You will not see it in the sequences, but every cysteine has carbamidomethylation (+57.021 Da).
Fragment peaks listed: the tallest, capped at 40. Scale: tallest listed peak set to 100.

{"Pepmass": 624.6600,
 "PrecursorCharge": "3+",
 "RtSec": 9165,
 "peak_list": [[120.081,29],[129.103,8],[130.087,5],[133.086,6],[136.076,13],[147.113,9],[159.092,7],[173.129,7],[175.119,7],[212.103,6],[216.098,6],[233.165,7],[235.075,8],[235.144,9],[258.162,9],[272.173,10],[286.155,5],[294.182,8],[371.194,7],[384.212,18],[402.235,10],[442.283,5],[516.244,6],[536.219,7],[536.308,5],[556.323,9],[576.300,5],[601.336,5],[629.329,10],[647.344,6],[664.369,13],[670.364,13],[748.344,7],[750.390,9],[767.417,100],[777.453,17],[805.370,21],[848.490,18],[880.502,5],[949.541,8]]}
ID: WVTEIFSQ[+0.9840]IPNNGLPR
Probability correct: 90%
Other contenders: WVTEIFSQIPNNGLPR picked at isotope +1 5%
Modified residues: deamidation on Q8
Explained intensity: 54%
Bond coverage: 10 of 15
Source protein: Nardilysin (NRDC, O43847)
Neutral mass: 1870.958 Da
Order taken from the database: W1-V2, T3-E4, F6-Q8, G13-L14
Fragment annotation, assuming the first:
imm. F: 120.08
imm. W: 159.09
y1: 175.12
int PN: 212.10
a2: 258.16
y2: 272.17
b2: 286.16
y7^2: 384.21
y4: 442.28
b4: 516.24
y5: 556.32
a5: 601.34
b5: 629.33
y6: 670.36
y7-NH3: 750.39
y7: 767.42
y8: 880.50

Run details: Source species: Homo sapiens. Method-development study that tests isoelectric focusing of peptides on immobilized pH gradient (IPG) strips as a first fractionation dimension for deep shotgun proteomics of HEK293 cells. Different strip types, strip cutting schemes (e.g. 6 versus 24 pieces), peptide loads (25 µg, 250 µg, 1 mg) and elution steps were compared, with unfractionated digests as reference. Peptides were produced with trypsin as the protease. Fragmentation mode: HCD.